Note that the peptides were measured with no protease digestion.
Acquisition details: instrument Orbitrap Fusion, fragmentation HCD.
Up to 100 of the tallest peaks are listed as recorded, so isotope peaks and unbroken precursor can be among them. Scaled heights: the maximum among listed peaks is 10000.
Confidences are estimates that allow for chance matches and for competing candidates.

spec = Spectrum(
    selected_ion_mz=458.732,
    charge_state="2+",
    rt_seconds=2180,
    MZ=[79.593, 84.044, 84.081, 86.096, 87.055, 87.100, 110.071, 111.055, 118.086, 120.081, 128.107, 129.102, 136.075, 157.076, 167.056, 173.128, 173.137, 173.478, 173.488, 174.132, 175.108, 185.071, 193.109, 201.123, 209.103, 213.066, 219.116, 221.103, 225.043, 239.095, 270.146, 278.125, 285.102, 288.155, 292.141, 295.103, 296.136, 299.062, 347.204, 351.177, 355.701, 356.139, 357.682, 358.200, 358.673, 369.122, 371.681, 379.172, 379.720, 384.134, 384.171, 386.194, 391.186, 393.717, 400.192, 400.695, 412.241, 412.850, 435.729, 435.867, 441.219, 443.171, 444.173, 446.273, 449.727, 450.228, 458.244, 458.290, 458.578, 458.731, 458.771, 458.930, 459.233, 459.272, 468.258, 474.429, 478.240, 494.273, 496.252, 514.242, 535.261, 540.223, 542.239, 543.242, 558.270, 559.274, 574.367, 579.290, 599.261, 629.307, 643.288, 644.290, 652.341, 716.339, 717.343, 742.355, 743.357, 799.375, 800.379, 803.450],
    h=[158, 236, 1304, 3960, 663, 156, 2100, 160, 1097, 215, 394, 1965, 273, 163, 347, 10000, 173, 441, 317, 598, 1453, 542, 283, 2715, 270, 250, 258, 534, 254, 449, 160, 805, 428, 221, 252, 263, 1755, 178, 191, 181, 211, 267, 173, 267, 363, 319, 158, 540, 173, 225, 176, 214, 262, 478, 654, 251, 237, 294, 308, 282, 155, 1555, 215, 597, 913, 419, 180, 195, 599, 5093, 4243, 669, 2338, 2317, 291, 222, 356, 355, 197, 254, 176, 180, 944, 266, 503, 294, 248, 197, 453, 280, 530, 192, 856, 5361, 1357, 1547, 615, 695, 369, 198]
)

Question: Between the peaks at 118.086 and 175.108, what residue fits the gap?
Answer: gap=57.022; residue=glycine (G); residue mass=57.021

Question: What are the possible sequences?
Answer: SLSAHM[Oxidation]VGV
Confidence in the match: 99%

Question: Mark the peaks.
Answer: imm L/I = 86.096; imm L/I isotope = 87.100; imm H = 110.071; y1 = 118.086; a2 = 173.128; y2 = 175.108; b2 = 201.123; int. AH = 209.103; b3-H2O = 270.146; int. SAH-H2O = 278.125; int. HM[Oxidation] = 285.102; b3 = 288.155; int. SAH = 296.136; int. AHM[Oxidation] = 356.139; y7++ = 358.673; b7++ = 371.681; int. HM[Oxidation]V = 384.171; b8-H2O++ = 391.186; b8++ = 400.192; b8++ isotope = 400.695; int. SAHM[Oxidation] = 443.171; int. SAHM[Oxidation] isotope = 444.173; prec-H2O++ = 449.727; prec-H2O++ isotope = 450.228; prec++ = 458.731; prec++ isotope = 459.233; a5 = 468.258; b5-H2O = 478.240; y5-CH4SO = 494.273; b5 = 496.252; y5 = 558.270; y5 isotope = 559.274; b6-CH4SO = 579.290; y6 = 629.307; b6 = 643.288; b6 isotope = 644.290; y7-CH4SO = 652.341; y7 = 716.339; y7 isotope = 717.343; b7 = 742.355; b7 isotope = 743.357; b8 = 799.375; b8 isotope = 800.379